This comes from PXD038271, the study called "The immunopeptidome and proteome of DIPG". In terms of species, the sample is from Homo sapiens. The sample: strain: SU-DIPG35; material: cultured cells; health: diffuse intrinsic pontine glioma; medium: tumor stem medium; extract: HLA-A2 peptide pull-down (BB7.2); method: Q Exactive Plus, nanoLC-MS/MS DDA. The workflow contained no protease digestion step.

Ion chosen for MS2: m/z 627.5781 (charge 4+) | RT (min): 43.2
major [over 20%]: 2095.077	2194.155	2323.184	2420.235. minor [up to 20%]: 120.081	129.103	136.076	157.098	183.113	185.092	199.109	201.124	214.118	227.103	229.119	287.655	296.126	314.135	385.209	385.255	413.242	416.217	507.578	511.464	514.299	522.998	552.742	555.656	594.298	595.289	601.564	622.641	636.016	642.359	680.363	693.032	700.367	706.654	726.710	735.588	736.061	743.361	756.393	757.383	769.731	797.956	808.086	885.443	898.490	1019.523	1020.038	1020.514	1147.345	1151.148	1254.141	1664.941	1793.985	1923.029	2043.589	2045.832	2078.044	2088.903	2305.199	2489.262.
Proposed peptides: {"SPEVGDEEALRPLTKENQEPLR": "99%"}
Calculated monoisotopic mass: 2506.2663 Da; Share of listed intensity explained: 76%; Source protein: Nestin (NES, P48681); Location: 680-701; Taxon: Homo sapiens; Observed mass: 2506.283 Da
Ion assignments: 385.255 -> y3; 514.299 -> y4; 642.359 -> y5; 756.393 -> y6; 885.443 -> y7; 1664.941 -> y14; 555.656 -> y14^3; 1793.985 -> y15; 1923.029 -> y16; 1019.523 -> y17^2; 2095.077 -> y18; 2194.155 -> y19; 2323.184 -> y20; 2420.235 -> y21; 185.092 -> b2; 314.135 -> b3; 622.641 -> b17^3; 2078.044 -> y18-NH3; 296.126 -> b3-H2O; 157.098 -> a2; 1254.141 -> parent^2; 199.109 -> PE-CO internal; 201.124 -> EV-CO internal; 227.103 -> PE internal; 229.119 -> EV internal